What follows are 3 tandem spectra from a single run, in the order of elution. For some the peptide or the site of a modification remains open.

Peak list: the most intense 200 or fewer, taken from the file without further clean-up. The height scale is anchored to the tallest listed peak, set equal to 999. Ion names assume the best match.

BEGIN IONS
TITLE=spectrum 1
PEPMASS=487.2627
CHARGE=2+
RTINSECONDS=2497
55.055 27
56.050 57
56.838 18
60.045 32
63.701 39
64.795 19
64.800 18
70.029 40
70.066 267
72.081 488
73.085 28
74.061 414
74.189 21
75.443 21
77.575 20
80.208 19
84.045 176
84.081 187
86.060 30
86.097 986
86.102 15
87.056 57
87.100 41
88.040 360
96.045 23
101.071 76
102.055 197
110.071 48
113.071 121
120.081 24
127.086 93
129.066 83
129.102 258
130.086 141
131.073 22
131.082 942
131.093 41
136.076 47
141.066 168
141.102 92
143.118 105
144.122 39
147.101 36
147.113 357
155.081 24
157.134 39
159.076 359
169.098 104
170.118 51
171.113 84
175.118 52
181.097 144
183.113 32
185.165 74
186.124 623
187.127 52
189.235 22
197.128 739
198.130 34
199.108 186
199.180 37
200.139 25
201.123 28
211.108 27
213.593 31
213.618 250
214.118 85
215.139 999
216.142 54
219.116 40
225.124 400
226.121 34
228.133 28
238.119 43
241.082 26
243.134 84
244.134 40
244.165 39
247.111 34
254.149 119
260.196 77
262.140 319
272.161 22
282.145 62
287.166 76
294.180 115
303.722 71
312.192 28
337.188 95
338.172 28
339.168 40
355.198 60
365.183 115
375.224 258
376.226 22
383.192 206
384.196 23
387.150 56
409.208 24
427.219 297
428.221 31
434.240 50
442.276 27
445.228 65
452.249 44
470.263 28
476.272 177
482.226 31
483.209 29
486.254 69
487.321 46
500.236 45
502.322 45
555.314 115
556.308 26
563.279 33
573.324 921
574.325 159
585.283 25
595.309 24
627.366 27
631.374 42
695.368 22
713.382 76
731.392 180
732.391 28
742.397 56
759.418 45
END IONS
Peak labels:
mz,ion
70.066,imm. P
74.061,imm. T
84.045,imm. E-H2O
84.081,imm. K-NH3
86.097,imm. L/I
87.100,imm. L/I 13C
88.040,imm. D
102.055,a1
129.102,y1-H2O
130.086,y1-NH3
147.113,y1
215.139,a2
216.142,a2 13C
225.124,b2-H2O
243.134,b2
262.140,y2
272.161,a3
282.145,b3-H2O
287.166,y5^2+
294.180,PTL-H2O internal
312.192,PTL internal
375.224,y3
376.226,y3 13C
383.192,b4-H2O
384.196,b4-H2O 13C
427.219,PTLD internal
428.221,PTLD internal 13C
476.272,y4
555.314,y5-H2O
573.324,y5
574.325,y5 13C
713.382,y7-H2O
731.392,y7
732.391,y7 13C
Rank 1: ELGTPTLDK
Confidence: 95%
Mass error: -2.0 ppm

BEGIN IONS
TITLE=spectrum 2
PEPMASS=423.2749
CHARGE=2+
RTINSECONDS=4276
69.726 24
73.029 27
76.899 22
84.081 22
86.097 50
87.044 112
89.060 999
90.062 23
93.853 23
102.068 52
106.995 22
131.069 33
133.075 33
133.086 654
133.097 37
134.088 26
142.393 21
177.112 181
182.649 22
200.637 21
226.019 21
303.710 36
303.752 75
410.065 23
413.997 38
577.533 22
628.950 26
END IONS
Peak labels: nothing assigned
Rank 1: unassigned

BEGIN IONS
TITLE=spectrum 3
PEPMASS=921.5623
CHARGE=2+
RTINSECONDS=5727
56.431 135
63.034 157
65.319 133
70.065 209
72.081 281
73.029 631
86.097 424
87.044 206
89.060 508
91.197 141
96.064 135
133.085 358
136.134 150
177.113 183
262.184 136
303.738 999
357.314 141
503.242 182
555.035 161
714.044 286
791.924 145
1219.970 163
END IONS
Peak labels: nothing assigned
Rank 1: unknown

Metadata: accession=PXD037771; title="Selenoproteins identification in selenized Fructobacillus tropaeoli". Sample organism: Fructobacillus tropaeoli. The sample: strain: CRL 2034; material: cell-free extract; medium: MRSf; time: 24 h growth; extract: size-exclusion chromatography selenium peak fraction, trypsin digest. Proteins were subjected to digestion with trypsin. Peptides were fragmented with HCD and the spectra were recorded on Q Exactive HF.